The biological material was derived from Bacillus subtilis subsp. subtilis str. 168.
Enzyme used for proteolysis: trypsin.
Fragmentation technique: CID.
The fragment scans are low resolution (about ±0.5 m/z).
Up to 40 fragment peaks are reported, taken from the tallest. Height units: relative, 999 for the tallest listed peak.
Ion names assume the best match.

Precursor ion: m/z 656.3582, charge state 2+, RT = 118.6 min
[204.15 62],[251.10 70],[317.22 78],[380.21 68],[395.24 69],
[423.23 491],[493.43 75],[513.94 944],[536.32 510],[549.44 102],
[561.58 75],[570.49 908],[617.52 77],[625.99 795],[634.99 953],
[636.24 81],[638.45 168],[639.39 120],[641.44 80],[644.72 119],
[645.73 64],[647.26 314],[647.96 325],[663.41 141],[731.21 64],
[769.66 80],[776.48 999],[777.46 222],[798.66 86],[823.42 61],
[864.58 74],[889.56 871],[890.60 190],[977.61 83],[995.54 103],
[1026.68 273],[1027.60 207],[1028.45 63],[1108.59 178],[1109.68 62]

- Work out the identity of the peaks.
  204.15 y2 +GK, 317.22 y3 +L, 549.44 y5 +TM, 663.41 y6 +N, 776.48 y7 +L, 889.56 y8 +L, 1026.68 y9 +H, 513.94 y9^2, 570.49 y10^2 +L, 423.23 b3 +(+43.01)-ELH, 536.32 b4 +L, 864.58 b7 +LNT, 995.54 b8 +M, 1108.59 b9 +L, 561.58 y10-H2O^2, 977.61 b8-H2O, 395.24 a3, 647.26 precursor-H2O^2, 777.46 y7 13C, 890.60 y8 13C, 1027.60 y9 13C, 1109.68 b9 13C

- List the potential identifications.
    (+43.01)-ELHLLNTMLGK	high